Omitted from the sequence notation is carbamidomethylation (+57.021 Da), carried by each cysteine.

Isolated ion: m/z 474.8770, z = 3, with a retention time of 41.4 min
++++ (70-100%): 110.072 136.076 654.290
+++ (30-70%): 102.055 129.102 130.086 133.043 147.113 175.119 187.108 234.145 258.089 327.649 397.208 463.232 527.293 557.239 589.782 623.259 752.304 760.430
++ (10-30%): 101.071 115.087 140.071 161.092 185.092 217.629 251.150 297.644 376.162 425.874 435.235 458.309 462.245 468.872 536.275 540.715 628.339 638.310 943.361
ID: QTIHCEPCYSK
Probability: 99%
Could also be: -
Mods: only the fixed ones
Elemental formula: C59H91N17O20S2
Matched intensity: 68%
Cleavages seen: 7 of 10
Source protein: Sciellin (SCEL, O95171)
Residues: 671-681
Species: Homo sapiens
Precursor neutral mass: 1421.609 Da
Peak assignments: a1 (101.071) | immonium E (102.055) | immonium H (110.072) | y1-H2O (129.102) | y1-NH3 (130.086) | immonium C(cam) (133.043) | immonium Y (136.076) | y1 (147.113) | y2 (234.145) | internal-IH (251.150) | internal-PC (258.089) | y5 2+ (327.649) | b6-H2O 2+ (376.162) | y3 (397.208) | b4-H2O (462.245) | b4-NH3 (463.232) | p-H2O 3+ (468.872) | y8 2+ (540.715) | y4 (557.239) | b5-NH3 (623.259) | y5 (654.290) | b6-NH3 (752.304) | y7 (943.361)

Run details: Sampled organism(s): Homo sapiens. Experimental condition: material: cell line; strain: SNU119. Proteins were digested with trypsin. Peptide fragmentation: HCD.